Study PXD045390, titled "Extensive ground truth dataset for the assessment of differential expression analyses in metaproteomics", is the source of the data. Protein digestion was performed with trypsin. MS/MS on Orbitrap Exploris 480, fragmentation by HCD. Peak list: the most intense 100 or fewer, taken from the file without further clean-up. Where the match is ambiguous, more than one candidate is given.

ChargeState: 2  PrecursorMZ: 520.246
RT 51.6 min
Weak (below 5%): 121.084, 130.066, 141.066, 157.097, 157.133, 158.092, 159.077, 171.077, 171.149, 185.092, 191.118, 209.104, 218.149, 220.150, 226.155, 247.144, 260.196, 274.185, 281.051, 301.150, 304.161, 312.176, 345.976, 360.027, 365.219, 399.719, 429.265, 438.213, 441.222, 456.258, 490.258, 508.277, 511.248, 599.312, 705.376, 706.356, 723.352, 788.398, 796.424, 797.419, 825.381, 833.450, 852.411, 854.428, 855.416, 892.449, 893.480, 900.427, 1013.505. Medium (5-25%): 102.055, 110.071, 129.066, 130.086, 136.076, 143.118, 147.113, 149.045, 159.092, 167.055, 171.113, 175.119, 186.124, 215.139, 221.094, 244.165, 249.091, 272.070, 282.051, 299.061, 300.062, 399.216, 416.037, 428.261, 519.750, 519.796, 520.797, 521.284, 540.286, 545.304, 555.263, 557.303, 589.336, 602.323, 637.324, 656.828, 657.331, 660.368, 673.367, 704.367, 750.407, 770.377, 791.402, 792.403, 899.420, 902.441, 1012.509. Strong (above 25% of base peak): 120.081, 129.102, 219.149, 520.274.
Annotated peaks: y1 at 175.119, y2 at 274.185, y4 at 428.261, y5 at 557.303, y6 at 704.367, y7 at 791.402, y8 at 892.449, b2 at 249.091, y1-NH3 at 158.092, y8-NH3++ at 438.213, b2-CH4SO at 185.092, a2 at 221.094, imm. E at 102.055, imm. F at 120.081, imm. F M+1 at 121.084, y4 M+1 at 429.265, y6 M+1 at 705.376, y7 M+1 at 792.403
Proposed sequence: M(+15.99)TSFEPGVR
Confidence: 0.99
Alternative assignments: none
Molecular formula: C44H70N12O15S | Theoretical neutral mass: 1038.4804 Da | Backbone bonds with an ion: 7 of 8 | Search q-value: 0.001 | Neutral mass: 1038.477 Da